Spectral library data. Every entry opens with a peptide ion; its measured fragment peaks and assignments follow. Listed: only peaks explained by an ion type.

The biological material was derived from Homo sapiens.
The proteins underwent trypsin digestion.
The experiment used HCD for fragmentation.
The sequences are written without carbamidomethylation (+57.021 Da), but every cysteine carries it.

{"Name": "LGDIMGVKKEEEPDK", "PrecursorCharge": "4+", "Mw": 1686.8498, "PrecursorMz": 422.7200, "mz": [129.103,130.087,143.118,147.113,171.113,262.140,286.140,359.193,746.320,874.418], "intensity": [100,27,19,55,21,10,31,39,15,20], "ann": ["y1-H2O","y1-NH3","a2","y1","b2","y2","b3","y3","y6","y7"]}
Est. probability: 99%

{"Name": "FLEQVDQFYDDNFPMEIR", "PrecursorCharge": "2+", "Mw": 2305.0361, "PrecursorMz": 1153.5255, "mz": [101.071,120.081,136.076,175.119,233.165,240.098,243.135,244.093,258.109,261.160,288.203,343.161,358.144,371.191,390.203,391.161,471.226,518.260,628.315,645.340,792.408,889.422,906.452,1021.479,1136.507,1299.562,1446.636], "intensity": [8,63,22,42,100,45,18,18,35,73,64,20,20,12,25,11,11,19,16,88,26,9,80,53,17,31,15], "ann": ["imm. Q","imm. F","imm. Y","y1","a2","int. EQ-H2O","int. LE","int. DQ","int. EQ","b2","y2","int. QVD","int. PME","int. LEQ","b3","int. DQF","int. PMEI","b4","y5-NH3","y5","y6","y7-NH3","y7","y8","y9","y10","y11"]}
Est. probability: 99%

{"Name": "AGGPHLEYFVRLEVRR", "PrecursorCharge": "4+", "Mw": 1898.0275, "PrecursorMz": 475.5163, "mz": [110.072,129.067,136.076,175.120,201.124,215.649,229.119,235.120,413.245,429.246,429.496,443.501,443.752,457.757,458.007,493.955,539.641,571.992,572.326,610.007,619.365,675.377,683.886,731.917,735.383,740.427], "intensity": [21,14,38,54,17,100,18,18,23,23,22,24,29,46,52,26,38,14,17,49,21,18,29,18,20,33], "ann": ["imm. H","b2","imm. Y","y1","int. EV-CO","y3++","int. EV","int. PH","y9+++","y13++++","y13++++ iso1","y14++++","y14++++ iso1","y15++++","y15++++ iso1","y11+++","y12+++","y13+++","y13+++ iso1","y15+++","y9++","y10-NH3++","y10++","y11-NH3++","b13++","y11++"]}
Est. probability: 99%

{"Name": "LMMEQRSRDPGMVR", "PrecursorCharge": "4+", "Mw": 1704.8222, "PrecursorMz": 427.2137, "mz": [175.120,217.138,245.133,401.214,444.228,459.238,462.253,487.908,531.589,559.304,592.806,657.327,657.825,722.847], "intensity": [10,16,4,13,5,3,1,95,100,48,4,7,8,4], "ann": ["y1","a2","b2","y10+++","y11+++","y8++","y4","y12+++","y13+++","y5","y10-NH3++","y11-NH3++","y11-NH3++ iso1","y12-NH3++"]}
Est. probability: 99%

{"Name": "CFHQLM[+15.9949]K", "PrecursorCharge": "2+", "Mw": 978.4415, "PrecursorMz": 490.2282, "mz": [110.072,120.081,129.102,130.086,133.043,147.113,230.151,266.125,280.112,285.135,294.148,308.107,343.233,379.209,407.233,427.155,445.167,471.296,517.281,535.294,556.197,573.225,608.351,672.350,686.309,833.345], "intensity": [72,9,69,31,25,43,17,23,100,9,24,10,7,5,14,12,33,10,10,13,11,28,35,36,27,4], "ann": ["imm. H","imm. F","y1-H2O","y1-NH3","a1","y1","y2-CH4SO","int. HQ","a2","int. FH","y2","b2","y3-CH4SO","int. HQL","y3","b3-H2O","b3","y4-CH4SO","y4-H2O","y4","b4-NH3","b4","y5-CH4SO","y5","b5","b6"]}
Est. probability: 99%